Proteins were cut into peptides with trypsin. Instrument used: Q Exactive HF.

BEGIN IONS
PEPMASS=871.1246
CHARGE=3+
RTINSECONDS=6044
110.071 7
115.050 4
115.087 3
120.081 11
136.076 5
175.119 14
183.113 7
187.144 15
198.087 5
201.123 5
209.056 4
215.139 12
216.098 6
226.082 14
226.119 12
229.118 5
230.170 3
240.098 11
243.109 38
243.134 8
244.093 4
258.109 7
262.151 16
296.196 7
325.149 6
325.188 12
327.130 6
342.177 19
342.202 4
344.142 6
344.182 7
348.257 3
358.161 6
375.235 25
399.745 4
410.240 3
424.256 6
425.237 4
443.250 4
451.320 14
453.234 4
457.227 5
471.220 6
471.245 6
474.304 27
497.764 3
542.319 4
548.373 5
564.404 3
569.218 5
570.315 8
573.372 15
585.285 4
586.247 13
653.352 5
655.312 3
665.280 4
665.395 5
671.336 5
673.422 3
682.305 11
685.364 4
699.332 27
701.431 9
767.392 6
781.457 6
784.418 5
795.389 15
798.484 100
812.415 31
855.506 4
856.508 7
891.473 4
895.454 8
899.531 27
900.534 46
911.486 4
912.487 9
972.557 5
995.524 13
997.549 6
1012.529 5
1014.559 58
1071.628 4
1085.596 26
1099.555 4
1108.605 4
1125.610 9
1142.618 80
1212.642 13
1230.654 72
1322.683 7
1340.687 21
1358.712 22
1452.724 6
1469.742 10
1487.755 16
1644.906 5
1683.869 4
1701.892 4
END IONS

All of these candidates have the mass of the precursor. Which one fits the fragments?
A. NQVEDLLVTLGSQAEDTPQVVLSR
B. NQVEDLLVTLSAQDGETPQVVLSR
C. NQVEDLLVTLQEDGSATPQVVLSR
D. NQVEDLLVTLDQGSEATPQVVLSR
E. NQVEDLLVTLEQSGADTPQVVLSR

NQVEDLLVTLEQSGADTPQVVLSR, candidate E. Series b and y, matched ions: 19 for A, 20 for B, 19 for C, 18 for D and 22 for E.

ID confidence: almost certain
Fragment annotation:
175.119  y1
183.113  VT-H2O internal
187.144  TL-CO internal
198.087  QS-H2O internal
201.123  VT internal
215.139  TL internal
216.098  QS internal
226.082  b2-NH3
226.119  PQ internal
229.118  VE internal
240.098  EQ-H2O internal
243.109  b2
243.134  LE internal
244.093  GAD internal
258.109  EQ internal
262.151  y2
325.149  b3-NH3
325.188  PQV internal
342.177  b3
342.202  DLL internal
344.182  TLE internal
358.161  EDL internal
375.235  y3
399.745  y7^2
424.256  PQVV internal
443.250  VTLE internal
457.227  VEDL internal
471.220  b4
471.245  EDLL internal
474.304  y4
569.218  b5-NH3
573.372  y5
586.247  b5
671.336  a6
682.305  b6-NH3
699.332  b6
701.431  y6
781.457  y7-NH3
784.418  a7
795.389  b7-NH3
798.484  y7
812.415  b7
891.473  y17-H2O^2
899.531  y8
911.486  b8
1012.529  b9
1014.559  y9
1085.596  y10
1125.610  b10
1142.618  y11
1340.687  y13-NH3
1452.724  b13-NH3
1469.742  b13
1683.869  y16-NH3